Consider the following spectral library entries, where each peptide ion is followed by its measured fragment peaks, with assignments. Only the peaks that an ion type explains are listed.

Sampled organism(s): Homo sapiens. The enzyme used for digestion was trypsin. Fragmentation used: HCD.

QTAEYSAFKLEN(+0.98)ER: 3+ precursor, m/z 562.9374
101.071 8 a1
102.055 17 imm. E
120.081 29 imm. F
136.075 17 imm. Y
155.081 3 internal-TA-H2O
173.092 10 internal-TA
175.119 21 y1
201.087 24 internal-AE
202.119 6 a2
212.103 10 b2-H2O
213.086 7 b2-NH3
230.114 5 b2
233.092 4 internal-YS-H2O
251.102 3 internal-YS
276.171 13 internal-FK
284.123 4 b3-NH3
304.161 100 y2
395.208 10 y6(2+)
412.183 9 b4-H2O
413.165 9 b4-NH3
419.188 15 y3
468.742 8 y7(2+)
547.777 19 y9(2+)
556.932 20 prec-H2O(3+)
575.240 4 b5-H2O
620.302 3 y10-H2O(2+)
629.309 23 y10(2+)
661.313 46 y5
684.825 9 y11-H2O(2+)
693.830 9 y11(2+)
729.349 11 y12(2+)
733.314 13 b7-H2O
789.409 22 y6
880.384 10 b8-H2O
936.479 13 y7
1007.506 4 y8
1008.486 4 b9-H2O
Confidence: 99%

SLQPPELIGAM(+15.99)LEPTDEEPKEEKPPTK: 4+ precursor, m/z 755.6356
129.103 4 y1-H2O
173.129 45 a2
199.108 4 internal-PT
201.124 24 b2
226.155 5 internal-PK
227.103 7 internal-PE
243.134 5 internal-EL
261.128 4 internal-M(+15.99)L
276.102 8 internal-GAM(+15.99)
314.135 5 internal-PTD
324.156 10 internal-PPE
329.183 15 b3
340.188 8 internal-PEL
345.215 6 y3
389.187 4 internal-IGAM(+15.99)
390.169 4 internal-M(+15.99)LE
424.257 4 y4-H2O
437.241 12 internal-PPEL
442.267 38 y4
443.179 5 internal-EPTD
527.302 15 y9(2+)
542.275 9 y14(3+)
550.326 14 internal-PPELI
570.364 6 y5
572.222 11 internal-PTDEE
612.336 6 internal-PKEEK
656.344 8 y11(2+)
699.408 4 y6
713.858 5 y12(2+)
764.383 5 y13(2+)
765.414 13 b7
803.903 11 y14-H2O(2+)
812.909 100 y14(2+)
828.444 6 y7
865.437 4 y23(3+)
868.425 14 y15-H2O(2+)
877.435 21 y15(2+)
878.497 7 b8
897.789 47 y24(3+)
933.973 18 y16(2+)
1006.560 5 b10
1007.488 7 y17(2+)
1053.597 19 y9
1071.519 10 y19(2+)
1624.816 5 y14
Confidence: 99%